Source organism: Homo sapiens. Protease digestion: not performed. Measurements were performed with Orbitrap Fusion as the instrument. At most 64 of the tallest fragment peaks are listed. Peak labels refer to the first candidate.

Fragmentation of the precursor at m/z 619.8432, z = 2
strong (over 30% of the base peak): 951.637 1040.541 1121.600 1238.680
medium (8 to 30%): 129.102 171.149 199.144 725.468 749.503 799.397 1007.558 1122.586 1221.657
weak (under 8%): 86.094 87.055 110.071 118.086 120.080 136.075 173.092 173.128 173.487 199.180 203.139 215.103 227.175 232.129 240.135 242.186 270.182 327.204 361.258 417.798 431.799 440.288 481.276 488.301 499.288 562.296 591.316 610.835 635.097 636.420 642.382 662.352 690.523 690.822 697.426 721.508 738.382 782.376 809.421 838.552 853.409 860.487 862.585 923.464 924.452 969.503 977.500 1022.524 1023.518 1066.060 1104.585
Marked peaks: 1238.680 is precursor; 1040.541 is y9; 1121.600 is b10; 171.149 is a2; 1122.586 is y10-NH3; 1007.558 is b9; 199.144 is b2; 799.397 is y6; 969.503 is y8; 232.129 is y2; 1023.518 is y9-NH3; 86.094 is imm. L/I; 860.487 is b8; 120.080 is imm. F; 610.835 is precursor-H2O²⁺; 440.288 is b5; 215.103 is y2-NH3; 136.075 is imm. Y; 782.376 is y6-NH3; 1022.524 is y9-H2O; 118.086 is y1; 270.182 is b3; 327.204 is b4; 242.186 is a3; 697.426 is b7; 87.055 is imm. N
Candidate sequences:
  VVAGIKEYFNV: 99%
Elemental formula: C59H91N13O16; Monoisotopic mass: 1237.6707 Da; Error: +0.9 ppm; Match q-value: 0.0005; Order not fixed by the main ion series: K6-E7